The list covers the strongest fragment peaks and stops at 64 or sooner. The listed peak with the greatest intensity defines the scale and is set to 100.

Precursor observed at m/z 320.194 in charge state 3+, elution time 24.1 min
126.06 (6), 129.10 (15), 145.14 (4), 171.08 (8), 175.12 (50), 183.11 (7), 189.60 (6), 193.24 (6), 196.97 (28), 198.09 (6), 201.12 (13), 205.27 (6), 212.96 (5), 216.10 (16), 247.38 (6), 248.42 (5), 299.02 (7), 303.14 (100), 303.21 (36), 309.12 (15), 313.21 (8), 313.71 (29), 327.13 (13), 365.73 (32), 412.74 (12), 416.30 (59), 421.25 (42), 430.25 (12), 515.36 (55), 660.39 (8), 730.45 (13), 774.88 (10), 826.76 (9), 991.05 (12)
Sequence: VESQVLKR (prob. 0.99)
Modifications: none
Backbone bonds with an ion: 6 of 7
Protein match: Storkhead-box protein 1 (STOX1, Q6ZVD7)
Protein positions: 789-796
Observed mass: 957.560 Da
Residues the ladder does not order: S3-Q4
What each peak is:
416.30 → y3
515.36 → y4
175.12 → y1
421.25 → y7-H2O^2
303.21 → y2
365.73 → y6^2
313.71 → y5-NH3^2
216.10 → internal SQ
730.45 → y6
201.12 → a2
430.25 → y7^2
198.09 → internal SQ-H2O

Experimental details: The sample is from Homo sapiens. Protein cleavage by trypsin. Peptide fragmentation: HCD.